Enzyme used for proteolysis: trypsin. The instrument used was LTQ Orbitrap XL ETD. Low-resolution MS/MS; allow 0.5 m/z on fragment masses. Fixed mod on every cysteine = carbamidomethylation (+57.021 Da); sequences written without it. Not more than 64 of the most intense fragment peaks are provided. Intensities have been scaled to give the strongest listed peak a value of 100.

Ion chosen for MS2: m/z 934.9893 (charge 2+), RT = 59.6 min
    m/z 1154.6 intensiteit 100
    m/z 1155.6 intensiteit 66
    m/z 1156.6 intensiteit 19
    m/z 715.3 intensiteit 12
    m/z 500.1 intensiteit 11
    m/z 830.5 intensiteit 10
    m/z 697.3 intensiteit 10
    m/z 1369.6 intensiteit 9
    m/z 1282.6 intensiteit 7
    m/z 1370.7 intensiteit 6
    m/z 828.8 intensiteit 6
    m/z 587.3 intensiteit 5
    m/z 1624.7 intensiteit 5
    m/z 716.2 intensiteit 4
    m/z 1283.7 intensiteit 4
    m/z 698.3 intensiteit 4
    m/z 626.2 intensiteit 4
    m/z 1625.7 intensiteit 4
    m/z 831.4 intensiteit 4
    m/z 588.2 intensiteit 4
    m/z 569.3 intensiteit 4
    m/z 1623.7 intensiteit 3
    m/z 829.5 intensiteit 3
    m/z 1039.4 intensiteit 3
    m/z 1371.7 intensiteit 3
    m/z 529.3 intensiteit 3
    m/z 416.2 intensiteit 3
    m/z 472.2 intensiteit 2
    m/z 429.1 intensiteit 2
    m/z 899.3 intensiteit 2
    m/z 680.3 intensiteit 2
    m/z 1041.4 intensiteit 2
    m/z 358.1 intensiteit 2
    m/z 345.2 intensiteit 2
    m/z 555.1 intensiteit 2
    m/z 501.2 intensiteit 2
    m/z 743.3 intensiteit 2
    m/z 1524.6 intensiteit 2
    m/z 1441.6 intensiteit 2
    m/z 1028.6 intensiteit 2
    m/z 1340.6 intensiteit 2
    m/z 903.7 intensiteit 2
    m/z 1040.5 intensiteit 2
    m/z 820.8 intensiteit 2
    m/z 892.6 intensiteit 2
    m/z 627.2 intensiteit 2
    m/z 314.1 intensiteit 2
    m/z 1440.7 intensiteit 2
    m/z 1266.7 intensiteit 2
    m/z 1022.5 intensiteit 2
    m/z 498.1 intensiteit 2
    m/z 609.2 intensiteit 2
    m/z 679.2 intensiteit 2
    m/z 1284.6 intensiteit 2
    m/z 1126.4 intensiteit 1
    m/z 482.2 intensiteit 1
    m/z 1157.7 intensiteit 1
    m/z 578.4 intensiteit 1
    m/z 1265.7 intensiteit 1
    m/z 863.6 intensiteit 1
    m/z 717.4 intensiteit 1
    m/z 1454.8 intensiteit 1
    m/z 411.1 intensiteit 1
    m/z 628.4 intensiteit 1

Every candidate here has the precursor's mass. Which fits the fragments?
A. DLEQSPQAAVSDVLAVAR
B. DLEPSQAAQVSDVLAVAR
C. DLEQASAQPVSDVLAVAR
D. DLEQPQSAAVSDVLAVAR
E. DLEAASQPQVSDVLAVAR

E

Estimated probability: 99%
Peaks accounted for: 345.2: y3, 358.1: b3, 416.2: y4, 429.1: b4, 472.2: a5, 482.2: b5-H2O, 500.1: b5, 501.2: b5 iso1, 587.3: b6, 697.3: b7-H2O, 715.3: b7, 716.2: b7 iso1, 743.3: y7, 830.5: y8, 831.4: y8 iso1, 1039.4: b10, 1154.6: y11, 1155.6: y11 iso1, 1282.6: y12, 1283.7: y12 iso1, 1369.6: y13, 1370.7: y13 iso1